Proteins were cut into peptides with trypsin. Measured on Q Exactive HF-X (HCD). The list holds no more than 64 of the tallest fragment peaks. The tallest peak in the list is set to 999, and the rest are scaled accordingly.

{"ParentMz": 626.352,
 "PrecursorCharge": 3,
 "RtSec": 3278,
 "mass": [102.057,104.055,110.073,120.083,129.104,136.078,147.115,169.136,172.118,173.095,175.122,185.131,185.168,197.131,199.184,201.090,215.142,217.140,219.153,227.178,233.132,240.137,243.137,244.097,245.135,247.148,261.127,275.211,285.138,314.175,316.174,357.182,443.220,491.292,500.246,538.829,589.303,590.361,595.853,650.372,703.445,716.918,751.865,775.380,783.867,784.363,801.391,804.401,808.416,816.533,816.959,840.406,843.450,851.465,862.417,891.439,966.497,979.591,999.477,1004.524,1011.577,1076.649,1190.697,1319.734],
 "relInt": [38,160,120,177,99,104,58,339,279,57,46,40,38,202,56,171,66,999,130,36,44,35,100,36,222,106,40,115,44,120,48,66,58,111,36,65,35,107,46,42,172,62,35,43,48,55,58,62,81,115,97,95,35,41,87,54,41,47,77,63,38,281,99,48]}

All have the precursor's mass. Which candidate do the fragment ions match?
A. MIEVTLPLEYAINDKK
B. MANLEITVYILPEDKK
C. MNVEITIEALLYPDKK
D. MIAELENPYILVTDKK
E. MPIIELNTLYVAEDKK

D, i.e. MIAELENPYILVTDKK. Matched b and y ions by option: 5 for A, 2 for B, 2 for C, 17 for D and 2 for E.

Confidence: 0.99
Peaks accounted for:
102.06: imm(E)
104.06: imm(M)
129.10: y1-H2O
136.08: imm(Y)
147.12: y1
173.10: internal AE-CO
185.13: internal IA
199.18: internal IL-CO
201.09: internal AE
215.14: internal EL-CO
217.14: a2
227.18: internal IL
233.13: internal PY-CO
243.14: internal EL
244.10: internal EN
245.14: b2
261.13: internal PY
275.21: y2
314.18: internal IAE
316.17: b3
357.18: internal LEN
443.22: internal AELE
491.29: y4
538.83: y9++
590.36: y5
595.85: y10++
703.45: y6
716.92: y12++
784.36: b7-NH3
801.39: b7
816.53: y7
816.96: y14++
979.59: y8
1076.65: y9
1190.70: y10
1319.73: y11